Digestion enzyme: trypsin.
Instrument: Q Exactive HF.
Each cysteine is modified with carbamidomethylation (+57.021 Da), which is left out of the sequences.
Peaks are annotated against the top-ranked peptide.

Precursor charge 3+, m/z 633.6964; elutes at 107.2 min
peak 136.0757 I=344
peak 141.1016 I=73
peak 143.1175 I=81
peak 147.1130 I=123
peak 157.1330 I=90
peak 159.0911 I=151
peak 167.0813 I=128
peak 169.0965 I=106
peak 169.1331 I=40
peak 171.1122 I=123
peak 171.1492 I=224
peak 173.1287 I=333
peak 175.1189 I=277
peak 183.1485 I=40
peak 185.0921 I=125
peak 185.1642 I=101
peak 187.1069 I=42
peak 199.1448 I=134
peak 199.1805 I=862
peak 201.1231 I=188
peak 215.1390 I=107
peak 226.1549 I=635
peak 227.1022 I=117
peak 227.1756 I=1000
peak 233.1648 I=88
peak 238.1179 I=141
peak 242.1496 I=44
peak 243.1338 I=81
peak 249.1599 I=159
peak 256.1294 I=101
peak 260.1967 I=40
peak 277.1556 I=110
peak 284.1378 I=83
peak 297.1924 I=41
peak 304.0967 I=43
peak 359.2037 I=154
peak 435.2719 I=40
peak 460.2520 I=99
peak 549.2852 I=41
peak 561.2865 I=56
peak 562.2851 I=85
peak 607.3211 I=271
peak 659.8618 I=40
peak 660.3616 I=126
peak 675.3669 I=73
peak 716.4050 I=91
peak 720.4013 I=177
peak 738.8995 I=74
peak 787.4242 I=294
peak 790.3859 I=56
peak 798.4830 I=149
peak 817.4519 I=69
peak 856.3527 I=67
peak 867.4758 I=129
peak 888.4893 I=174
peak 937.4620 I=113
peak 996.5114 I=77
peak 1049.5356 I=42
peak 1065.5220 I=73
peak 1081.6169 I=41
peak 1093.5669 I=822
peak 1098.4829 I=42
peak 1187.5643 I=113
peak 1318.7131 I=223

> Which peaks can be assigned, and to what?
  175.1189 y1
  359.2037 y3
  460.2520 y4
  607.3211 y5
  720.4013 y6
  867.4758 y7
  996.5114 y8
  1093.5669 y9
  1318.7131 y11
  659.8618 y11 2+
  738.8995 y13 2+
  787.4242 y14 2+
  227.1756 b2
  199.1805 a2
  141.1016 int(AP-CO)
  167.0813 int(PS-H2O)
  169.0965 int(AP)
  185.0921 int(PS)
  226.1549 int(PK)
  227.1022 int(PE)
  238.1179 int(PSA-H2O)
  256.1294 int(PSA)
  297.1924 int(APK)

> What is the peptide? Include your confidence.
LLVPSAPKPEFIFTPSR
Probability: 0.99